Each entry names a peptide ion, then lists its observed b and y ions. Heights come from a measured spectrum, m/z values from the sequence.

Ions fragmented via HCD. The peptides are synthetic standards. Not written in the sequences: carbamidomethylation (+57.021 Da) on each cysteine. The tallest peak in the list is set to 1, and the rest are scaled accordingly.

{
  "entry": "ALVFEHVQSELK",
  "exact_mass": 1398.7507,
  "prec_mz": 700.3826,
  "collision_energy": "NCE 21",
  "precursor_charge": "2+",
  "mz": [147.113, 185.128, 260.197, 284.197, 389.239, 420.732, 431.265, 476.271, 485.254, 558.788, 560.308, 570.788, 604.330, 608.322, 627.330, 664.864, 697.367, 703.398, 796.435, 840.457, 924.494, 969.500, 1011.526, 1116.568, 1140.568, 1215.637, 1253.652],
  "intensity": [0.18, 0.31, 0.34, 0.33, 0.04, 0.03, 0.09, 0.16, 0.04, 0.68, 0.13, 0.03, 0.20, 1.00, 0.02, 0.14, 0.16, 0.23, 0.19, 0.44, 0.14, 0.28, 0.02, 0.42, 0.25, 0.11, 0.17],
  "assignment": ["y1", "b2", "y2", "b3", "y3", "y7^2+", "b4", "y4", "y8^2+", "y9^2+", "b5", "b10^2+", "y5", "y10^2+", "b11^2+", "y11^2+", "b6", "y6", "b7", "y7", "b8", "y8", "b9", "y9", "b10", "y10", "b11"]
}

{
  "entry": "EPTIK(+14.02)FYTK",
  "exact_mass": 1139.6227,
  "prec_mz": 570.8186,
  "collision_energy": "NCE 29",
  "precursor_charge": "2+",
  "mz": [147.113, 227.103, 248.160, 407.247, 411.224, 457.771, 506.297, 558.292, 700.403, 730.413, 813.487, 893.477, 914.535, 994.524, 1011.587],
  "intensity": [0.41, 0.02, 0.36, 0.02, 0.07, 0.19, 1.00, 0.14, 0.30, 0.02, 0.12, 0.09, 0.25, 0.21, 0.03],
  "assignment": ["y1", "b2", "y2", "y6^2+", "y3", "y7^2+", "y8^2+", "y4", "y5", "b6", "y6", "b7", "y7", "b8", "y8"]
}

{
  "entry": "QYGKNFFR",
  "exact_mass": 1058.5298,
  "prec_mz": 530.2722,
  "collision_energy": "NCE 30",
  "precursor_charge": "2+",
  "mz": [175.119, 292.129, 322.187, 349.151, 356.200, 384.711, 466.243, 469.256, 583.299, 711.394, 768.415, 885.425, 931.478],
  "intensity": [0.27, 0.06, 0.16, 0.02, 0.08, 0.17, 0.17, 0.34, 0.73, 0.10, 1.00, 0.02, 0.13],
  "assignment": ["y1", "b2", "y2", "b3", "y5^2+", "y6^2+", "y7^2+", "y3", "y4", "y5", "y6", "b7", "y7"]
}

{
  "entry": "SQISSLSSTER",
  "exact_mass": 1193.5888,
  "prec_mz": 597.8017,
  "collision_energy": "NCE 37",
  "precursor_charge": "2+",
  "mz": [175.119, 216.098, 304.162, 329.182, 405.209, 416.214, 492.241, 579.273, 692.357, 779.389, 866.421, 979.505],
  "intensity": [0.14, 1.00, 0.02, 0.07, 0.02, 0.01, 0.07, 0.25, 0.14, 0.27, 0.86, 0.55],
  "assignment": ["y1", "b2", "y2", "b3", "y3", "b4", "y4", "y5", "y6", "y7", "y8", "y9"]
}

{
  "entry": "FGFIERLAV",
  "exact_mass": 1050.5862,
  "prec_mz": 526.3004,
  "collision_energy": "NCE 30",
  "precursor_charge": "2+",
  "mz": [118.086, 189.123, 205.097, 302.207, 350.721, 352.166, 375.700, 424.255, 432.242, 458.309, 465.250, 467.761, 587.351, 700.435, 750.393, 847.504, 863.477, 904.525, 934.515],
  "intensity": [0.17, 0.13, 0.45, 0.01, 0.03, 0.36, 0.08, 0.10, 0.06, 0.14, 0.01, 0.03, 0.97, 1.00, 0.14, 0.58, 0.11, 0.90, 0.15],
  "assignment": ["y1", "y2", "b2", "y3", "y6^2+", "b3", "b6^2+", "y7^2+", "b7^2+", "y4", "b4", "b8^2+", "y5", "y6", "b6", "y7", "b7", "y8", "b8"]
}

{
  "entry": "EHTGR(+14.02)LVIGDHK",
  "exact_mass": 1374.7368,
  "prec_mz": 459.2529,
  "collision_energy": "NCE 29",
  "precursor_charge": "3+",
  "mz": [147.113, 267.109, 284.172, 354.693, 404.227, 456.220, 504.801, 555.325, 569.304, 615.323, 1092.580],
  "intensity": [0.24, 0.53, 0.71, 0.02, 0.27, 0.13, 0.22, 1.00, 0.24, 0.23, 0.11],
  "assignment": ["y1", "b2", "y2", "b6^2+", "b7^2+", "y4", "y9^2+", "y10^2+", "y5", "b11^2+", "b10"]
}

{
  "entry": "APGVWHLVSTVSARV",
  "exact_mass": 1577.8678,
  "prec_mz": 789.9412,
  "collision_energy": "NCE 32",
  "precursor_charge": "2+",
  "mz": [169.097, 226.119, 274.187, 325.187, 432.257, 511.266, 531.325, 534.812, 627.851, 632.373, 648.325, 677.385, 705.896, 719.405, 731.402, 754.423, 761.409, 818.473, 860.478, 931.557, 1068.616, 1254.695, 1410.785],
  "intensity": [0.07, 0.21, 0.04, 0.36, 0.14, 0.26, 0.07, 0.35, 0.32, 0.15, 0.24, 0.06, 0.31, 0.74, 0.08, 0.45, 0.24, 0.92, 0.09, 0.90, 1.00, 0.55, 0.10],
  "assignment": ["b2", "b3", "y2", "b4", "y4", "b5", "y5", "y10^2+", "y11^2+", "y6", "b6", "y12^2+", "y13^2+", "y7", "b14^2+", "y14^2+", "b7", "y8", "b8", "y9", "y10", "y11", "y13"]
}

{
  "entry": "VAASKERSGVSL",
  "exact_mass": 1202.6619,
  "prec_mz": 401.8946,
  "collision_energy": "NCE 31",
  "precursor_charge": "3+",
  "mz": [132.102, 171.113, 219.134, 242.150, 438.251, 443.741, 481.767, 493.275, 517.285, 536.791, 552.804, 618.357, 747.400, 875.495, 886.474, 962.527],
  "intensity": [1.00, 0.94, 0.73, 0.07, 0.07, 0.25, 0.16, 0.09, 0.14, 0.07, 0.27, 0.12, 0.39, 0.24, 0.46, 0.22],
  "assignment": ["y1", "b2", "y2", "b3", "y8^2+", "b9^2+", "y9^2+", "b10^2+", "y10^2+", "b11^2+", "y11^2+", "y6", "y7", "y8", "b9", "y9"]
}

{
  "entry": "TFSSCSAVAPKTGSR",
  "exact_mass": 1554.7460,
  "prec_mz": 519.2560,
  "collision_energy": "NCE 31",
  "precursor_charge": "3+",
  "mz": [175.119, 249.123, 319.172, 323.188, 336.155, 358.706, 408.240, 420.220, 443.759, 487.275, 548.315, 567.290, 610.806, 645.368, 654.322, 716.405, 727.856, 815.473, 886.510, 973.543, 1133.573],
  "intensity": [0.02, 0.24, 0.02, 0.07, 0.02, 0.05, 0.02, 0.05, 0.04, 0.11, 0.02, 0.21, 0.24, 0.35, 1.00, 0.29, 0.04, 0.16, 0.08, 0.08, 0.01],
  "assignment": ["y1", "b2", "y3", "y6^2+", "b3", "y7^2+", "y8^2+", "y4", "y9^2+", "y10^2+", "y5", "y11^2+", "y12^2+", "y6", "y13^2+", "y7", "y14^2+", "y8", "y9", "y10", "y11"]
}

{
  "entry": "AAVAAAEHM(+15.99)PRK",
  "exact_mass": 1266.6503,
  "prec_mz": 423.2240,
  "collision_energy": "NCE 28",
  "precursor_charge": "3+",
  "mz": [143.081, 147.113, 242.150, 313.187, 342.684, 400.267, 407.205, 442.724, 478.243, 513.761, 547.302, 563.295, 598.814, 684.361, 813.404, 884.441, 955.478],
  "intensity": [0.22, 0.06, 0.11, 0.03, 0.04, 0.08, 0.04, 0.10, 0.42, 1.00, 0.04, 0.66, 0.19, 0.07, 0.04, 0.03, 0.03],
  "assignment": ["b2", "y1", "b3", "b4", "y5^2+", "y3", "y6^2+", "y7^2+", "y8^2+", "y9^2+", "y4", "y10^2+", "y11^2+", "y5", "y6", "y7", "y8"]
}

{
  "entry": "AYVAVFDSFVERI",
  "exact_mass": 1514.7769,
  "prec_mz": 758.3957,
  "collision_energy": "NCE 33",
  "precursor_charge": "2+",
  "mz": [132.102, 235.108, 288.203, 334.176, 405.213, 417.246, 504.282, 516.314, 663.382, 750.414, 865.441, 1012.510, 1111.578, 1182.615, 1281.684],
  "intensity": [0.02, 1.00, 0.13, 0.75, 0.40, 0.08, 0.08, 0.09, 0.07, 0.46, 0.36, 0.92, 0.44, 0.54, 0.14],
  "assignment": ["y1", "b2", "y2", "b3", "b4", "y3", "b5", "y4", "y5", "y6", "y7", "y8", "y9", "y10", "y11"]
}

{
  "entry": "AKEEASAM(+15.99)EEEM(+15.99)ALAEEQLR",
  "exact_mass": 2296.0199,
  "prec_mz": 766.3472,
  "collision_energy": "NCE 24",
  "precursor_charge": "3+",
  "mz": [175.119, 200.139, 288.203, 416.262, 429.738, 458.225, 482.208, 529.262, 538.774, 545.304, 546.729, 603.295, 611.251, 616.294, 674.347, 684.768, 687.331, 720.287, 745.384, 776.829, 805.855, 812.347, 834.366, 858.468, 884.890, 929.505, 963.409, 1076.541, 1092.451, 1205.583, 1221.494, 1334.626, 1439.567],
  "intensity": [0.05, 0.04, 0.04, 0.07, 0.04, 0.04, 0.01, 0.07, 0.07, 0.17, 0.03, 0.03, 0.07, 0.05, 0.39, 0.25, 0.08, 0.25, 1.00, 0.13, 0.02, 0.04, 0.05, 0.34, 0.03, 0.30, 0.06, 0.08, 0.06, 0.06, 0.08, 0.01, 0.04],
  "assignment": ["y1", "b2", "y2", "y3", "y7^2+", "b4", "b9^2+", "b5", "y9^2+", "y4", "b10^2+", "y10^2+", "b11^2+", "b6", "y5", "b12^2+", "b7", "b13^2+", "y6", "b14^2+", "y13^2+", "b15^2+", "b8", "y7", "y15^2+", "y8", "b9", "y9", "b10", "y10", "b11", "y11", "b13"]
}

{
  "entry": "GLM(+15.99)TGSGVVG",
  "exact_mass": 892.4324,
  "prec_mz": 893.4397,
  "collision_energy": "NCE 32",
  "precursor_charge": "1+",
  "mz": [171.113, 175.108, 318.148, 419.196, 476.217, 563.249, 576.299, 620.271, 719.339, 818.408],
  "intensity": [0.27, 0.11, 1.00, 0.37, 0.37, 0.19, 0.23, 0.35, 0.92, 0.26],
  "assignment": ["b2", "y2", "b3", "b4", "b5", "b6", "y7", "b7", "b8", "b9"]
}

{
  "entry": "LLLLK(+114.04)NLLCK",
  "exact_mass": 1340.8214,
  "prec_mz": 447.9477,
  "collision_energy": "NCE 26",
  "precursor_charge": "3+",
  "mz": [147.113, 227.175, 267.159, 307.143, 340.259, 348.244, 405.266, 420.228, 445.250, 453.344, 501.792, 533.312, 558.334, 614.876, 647.354, 695.481, 809.524, 889.492, 922.608, 1002.576],
  "intensity": [0.07, 0.54, 0.01, 0.21, 0.13, 0.02, 0.02, 0.37, 0.19, 0.03, 0.33, 0.11, 1.00, 0.26, 0.28, 0.02, 0.08, 0.20, 0.02, 0.07],
  "assignment": ["y1", "b2", "y4^2+", "y2", "b3", "b5^2+", "b6^2+", "y3", "y6^2+", "b4", "y7^2+", "y4", "y8^2+", "y9^2+", "y5", "b5", "b6", "y6", "b7", "y7"]
}